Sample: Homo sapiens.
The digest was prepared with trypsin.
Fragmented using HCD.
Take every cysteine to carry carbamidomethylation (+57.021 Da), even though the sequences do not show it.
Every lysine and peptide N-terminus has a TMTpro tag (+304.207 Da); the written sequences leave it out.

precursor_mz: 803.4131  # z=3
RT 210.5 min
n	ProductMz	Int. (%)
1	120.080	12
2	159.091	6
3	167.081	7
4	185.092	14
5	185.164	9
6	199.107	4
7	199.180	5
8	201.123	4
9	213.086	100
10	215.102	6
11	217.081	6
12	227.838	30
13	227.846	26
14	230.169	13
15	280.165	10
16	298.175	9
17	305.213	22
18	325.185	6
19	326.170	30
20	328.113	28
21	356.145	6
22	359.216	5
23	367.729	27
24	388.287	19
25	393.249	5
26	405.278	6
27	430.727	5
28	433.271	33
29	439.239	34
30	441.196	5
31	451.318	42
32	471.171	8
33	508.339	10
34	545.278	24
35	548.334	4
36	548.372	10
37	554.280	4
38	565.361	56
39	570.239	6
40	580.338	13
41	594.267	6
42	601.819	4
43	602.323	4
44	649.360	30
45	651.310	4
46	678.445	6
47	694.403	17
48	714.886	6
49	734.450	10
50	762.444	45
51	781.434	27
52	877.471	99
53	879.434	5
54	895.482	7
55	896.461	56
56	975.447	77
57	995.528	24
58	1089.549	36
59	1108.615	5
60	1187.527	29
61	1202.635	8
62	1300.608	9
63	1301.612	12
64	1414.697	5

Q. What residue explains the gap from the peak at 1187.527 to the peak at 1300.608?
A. The difference is 113.081, which corresponds to leucine or isoleucine (L/I), residue mass 113.084.

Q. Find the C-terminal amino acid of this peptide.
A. Lysine, written K.

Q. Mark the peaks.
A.
imm F: 120.080
internal DP-CO: 185.092
internal DP: 213.086
internal VD: 215.102
internal SE: 217.081
intact tag: 305.213
internal IDP: 326.170
internal DPD: 328.113
a1+: 405.278
b1+: 433.271
internal IDPD: 441.196
y1+: 451.318
y2-NH3+: 548.334
y2+: 565.361
b2+: 580.338
b3-H3PO4+: 649.360
y3+: 694.403
b4-H3PO4+: 762.444
y4+: 781.434
b5-H3PO4+: 877.471
y5-NH3+: 879.434
y5+: 896.461
b5+: 975.447
y6+: 995.528
b7-H3PO4+: 1089.549
y7+: 1108.615
b7+: 1187.527
b8-H3PO4+: 1202.635
b8+: 1300.608
b8+ 13C: 1301.612

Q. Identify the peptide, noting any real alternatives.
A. QFS(+79.97)IDPDLLVDSENK [99%]

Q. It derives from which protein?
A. Isoform 2 of Heat shock factor protein 2 (HSF2, Q03933-2), residues 382 to 396.

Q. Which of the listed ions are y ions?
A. y1, y2, y3, y4, y5, y6 and y7.

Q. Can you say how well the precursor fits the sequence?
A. The expected m/z is 803.4129, making the error +0.2 ppm.